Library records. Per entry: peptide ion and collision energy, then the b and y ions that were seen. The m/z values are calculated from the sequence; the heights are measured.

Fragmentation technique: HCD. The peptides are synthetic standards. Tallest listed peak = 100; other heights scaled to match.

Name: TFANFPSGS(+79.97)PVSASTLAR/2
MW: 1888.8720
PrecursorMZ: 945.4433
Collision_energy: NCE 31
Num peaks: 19
175.1190 15 y1
246.1561 7 y2
249.1234 41 b2
320.1605 19 b3
359.2401 5 y3
434.2034 31 b4
460.2878 9 y4
547.3198 21 y5
563.2686 9 y11^2+
581.2719 38 b5
618.3569 15 y6
655.3110 51 y13^2+
678.3246 7 b6
705.3890 42 y7
728.8452 18 y14^2+
901.5101 100 y9
1125.5300 9 y11
1309.6147 64 y13
1456.6832 5 y14

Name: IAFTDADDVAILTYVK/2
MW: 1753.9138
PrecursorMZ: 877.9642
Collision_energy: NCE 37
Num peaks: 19
147.1128 31 y1
185.1284 100 b2
246.1812 28 y2
332.1969 10 b3
409.2445 33 y3
433.2445 4 b4
510.2922 51 y4
511.3000 8 y9^2+
623.3763 42 y5
736.4603 21 y6
807.4974 31 y7
849.3625 4 b8
906.5659 13 y8
948.4309 3 b9
1021.5928 9 y9
1136.6198 14 y10
1207.6569 11 y11
1322.6838 11 y12
1423.7314 10 y13

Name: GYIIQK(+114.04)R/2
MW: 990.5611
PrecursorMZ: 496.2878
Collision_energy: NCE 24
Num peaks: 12
175.1190 8 y1
221.0921 30 b2
329.7034 7 y4^2+
334.1761 41 b3
386.2454 38 y5^2+
417.2568 12 y2
447.2602 6 b4
467.7771 9 y6^2+
545.3154 61 y3
658.3995 100 y4
771.4835 40 y5
817.4567 2 b6

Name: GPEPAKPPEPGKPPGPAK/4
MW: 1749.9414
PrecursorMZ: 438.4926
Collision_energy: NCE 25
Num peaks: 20
147.1128 2 y1
155.0815 23 b2
283.5045 4 y9^3+
283.6685 7 y6^2+
284.1241 17 b3
391.2205 6 y12^3+
424.7531 31 y9^2+
433.9188 2 y13^3+
452.2322 1 b9^2+
457.5979 1 y14^3+
469.2769 3 y5
489.9488 100 y15^3+
532.9630 2 y16^3+
537.8007 2 y11^2+
566.3297 12 y6
586.3271 21 y12^2+
650.3746 4 y13^2+
685.8932 3 y14^2+
751.4461 2 y8
848.4988 5 y9

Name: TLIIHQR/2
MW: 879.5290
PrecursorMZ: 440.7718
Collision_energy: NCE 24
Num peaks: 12
175.1190 7 y1
215.1390 73 b2
277.1639 9 y4^2+
303.1775 13 y2
328.2231 25 b3
333.7059 58 y5^2+
390.2480 18 y6^2+
440.2365 68 y3
553.3205 77 y4
578.3661 3 b5
666.4045 100 y5
779.4886 1 y6

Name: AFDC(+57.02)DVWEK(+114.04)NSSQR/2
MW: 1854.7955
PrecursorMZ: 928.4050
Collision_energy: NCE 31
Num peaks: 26
175.1190 8 y1
219.1128 12 b2
303.1775 5 y2
334.1397 15 b3
390.2096 11 y3
477.2416 17 y4
494.1704 3 b4
574.7758 4 y8^2+
591.2845 31 y5
609.1973 19 b5
624.3100 1 y9^2+
681.8235 2 y10^2+
708.2657 12 b6
761.8388 7 y11^2+
819.3523 6 y12^2+
833.4224 40 y6
892.8865 2 y13^2+
894.3451 5 b7
962.4650 59 y7
1023.3876 5 b8
1148.5443 100 y8
1247.6127 20 y9
1265.5255 2 b9
1362.6396 15 y10
1522.6703 5 y11
1637.6973 6 y12

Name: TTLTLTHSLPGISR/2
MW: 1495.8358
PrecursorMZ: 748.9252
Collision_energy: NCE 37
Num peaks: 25
175.1190 14 y1
203.1026 40 b2
262.1510 6 y2
316.1867 17 b3
417.2344 23 b4
432.2565 6 y4
433.7458 21 y8^2+
484.2696 10 y9^2+
484.7742 2 b9^2+
529.3093 83 y5
530.3184 8 b5
540.8116 6 y10^2+
591.3355 12 y11^2+
642.3933 29 y6
647.8775 6 y12^2+
698.4014 4 y13^2+
729.4254 100 y7
768.4250 3 b7
855.4570 5 b8
866.4843 97 y8
967.5320 95 y9
968.5411 21 b9
1080.6160 40 y10
1181.6637 42 y11
1294.7478 13 y12

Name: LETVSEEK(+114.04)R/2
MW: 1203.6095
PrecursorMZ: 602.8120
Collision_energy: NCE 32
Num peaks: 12
175.1190 7 y1
243.1339 39 b2
344.1816 17 b3
417.2568 10 y2
431.2249 3 y6^2+
481.7487 5 y7^2+
546.2994 11 y3
675.3420 15 y4
762.3741 100 y5
861.4424 32 y6
962.4902 73 y7
1091.5327 12 y8

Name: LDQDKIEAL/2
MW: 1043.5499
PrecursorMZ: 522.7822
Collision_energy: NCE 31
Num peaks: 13
132.1019 100 y1
203.1390 67 y2
229.1183 47 b2
408.7267 14 y7^2+
472.2038 13 b4
573.3607 16 y5
600.2988 39 b5
688.3876 29 y6
713.3828 29 b6
816.4462 41 y7
842.4254 42 b7
913.4625 46 b8
931.4731 50 y8